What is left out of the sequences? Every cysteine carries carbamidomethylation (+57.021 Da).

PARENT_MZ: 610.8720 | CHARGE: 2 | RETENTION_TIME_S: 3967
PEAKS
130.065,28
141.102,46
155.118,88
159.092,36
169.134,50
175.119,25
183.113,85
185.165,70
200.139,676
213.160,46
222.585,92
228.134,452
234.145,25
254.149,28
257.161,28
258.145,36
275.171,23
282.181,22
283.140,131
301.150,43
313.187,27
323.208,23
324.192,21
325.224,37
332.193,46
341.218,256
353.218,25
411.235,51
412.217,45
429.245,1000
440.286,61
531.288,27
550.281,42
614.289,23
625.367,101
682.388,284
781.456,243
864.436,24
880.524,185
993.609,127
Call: NIIVVGPVPGQK
Confidence: 99%
Runners-up: n/a
Mods: none; Molecular formula: C56H97N15O15; Mass error: +0.5 ppm; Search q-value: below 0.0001; Protein's organism: Cajanus cajan; Precursor neutral mass: 1219.729 Da; Stretches of unproven order: N1-I2, P7-V8, Q11-K12
Fragment matches:
185.17,internal IV-CO
200.14,a2
213.16,internal IV
228.13,b2
254.15,internal VGP
257.16,y2-H2O
258.15,y2-NH3
275.17,y2
283.14,internal PGQ
313.19,y6++
323.21,b3-H2O
324.19,b3-NH3
332.19,y3
341.22,b3
353.22,internal VVGP
411.24,y4-H2O
412.22,y4-NH3
429.25,y4
440.29,b4
625.37,y6
682.39,y7
781.46,y8
880.52,y9
993.61,y10

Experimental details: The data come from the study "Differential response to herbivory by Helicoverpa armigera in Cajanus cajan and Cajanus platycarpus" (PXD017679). Organism of origin: Cajanus cajan. Leaf protein extraction, FASP digestion with trypsin, C18 stage-tip cleanup, LC-MS/MS on Q Exactive HF. Proteins were digested with trypsin. Instrument = Q Exactive HF.